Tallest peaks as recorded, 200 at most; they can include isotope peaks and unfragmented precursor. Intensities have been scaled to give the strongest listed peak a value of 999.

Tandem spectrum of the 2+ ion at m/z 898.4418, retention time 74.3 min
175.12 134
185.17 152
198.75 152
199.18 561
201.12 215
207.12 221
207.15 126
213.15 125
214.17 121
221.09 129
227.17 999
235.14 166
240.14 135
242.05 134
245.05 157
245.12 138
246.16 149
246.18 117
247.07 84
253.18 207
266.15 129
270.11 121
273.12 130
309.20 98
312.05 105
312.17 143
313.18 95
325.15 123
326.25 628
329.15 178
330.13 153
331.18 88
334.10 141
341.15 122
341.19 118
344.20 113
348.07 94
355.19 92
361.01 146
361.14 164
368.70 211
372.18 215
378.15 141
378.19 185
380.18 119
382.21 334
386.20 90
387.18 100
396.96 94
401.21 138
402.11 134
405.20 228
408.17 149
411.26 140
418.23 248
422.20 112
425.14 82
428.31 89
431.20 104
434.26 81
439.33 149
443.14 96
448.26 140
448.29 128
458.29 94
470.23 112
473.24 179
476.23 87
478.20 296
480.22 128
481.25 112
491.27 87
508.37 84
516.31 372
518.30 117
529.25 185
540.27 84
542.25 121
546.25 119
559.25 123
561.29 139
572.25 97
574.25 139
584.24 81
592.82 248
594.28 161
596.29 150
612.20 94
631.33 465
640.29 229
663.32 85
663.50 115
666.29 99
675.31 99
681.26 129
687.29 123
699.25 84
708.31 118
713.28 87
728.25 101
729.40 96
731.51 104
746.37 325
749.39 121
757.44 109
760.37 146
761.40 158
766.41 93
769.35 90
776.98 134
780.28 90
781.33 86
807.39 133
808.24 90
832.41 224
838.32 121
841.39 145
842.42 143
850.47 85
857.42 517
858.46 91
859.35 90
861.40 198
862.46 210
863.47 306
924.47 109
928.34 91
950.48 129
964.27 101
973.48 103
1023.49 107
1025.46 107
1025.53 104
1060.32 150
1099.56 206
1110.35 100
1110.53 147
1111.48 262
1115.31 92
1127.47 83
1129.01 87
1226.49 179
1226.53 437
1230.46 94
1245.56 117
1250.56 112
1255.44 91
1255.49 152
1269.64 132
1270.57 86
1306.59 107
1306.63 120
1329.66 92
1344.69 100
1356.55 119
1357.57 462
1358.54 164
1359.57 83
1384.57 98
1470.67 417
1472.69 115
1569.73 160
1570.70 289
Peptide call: IIVIMDSYDN[Deamidated]DLVER (confidence 0.99)
Modified residues: deamidation on N10; Matched intensity: 24%; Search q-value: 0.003; Precursor neutral mass: 1794.869 Da
Fragment ions:
mz,ion
227.17,b2
326.25,b3
199.18,a2
631.33,y5
1357.57,y11
1226.53,y10
1470.67,y12
516.31,y4
746.37,y6
1111.48,y9
861.40,y7
1569.73,y13
439.33,b4
175.12,y1
344.20,int(VIM)
422.20,y7-H2O++
431.20,y7++
386.20,y3-NH3

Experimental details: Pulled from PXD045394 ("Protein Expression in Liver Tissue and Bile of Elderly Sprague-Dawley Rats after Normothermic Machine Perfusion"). The sample was prepared from Rattus norvegicus. The sample: strain: Sprague-Dawley; material: liver tissue. Protein cleavage by trypsin. Data acquired on impact II.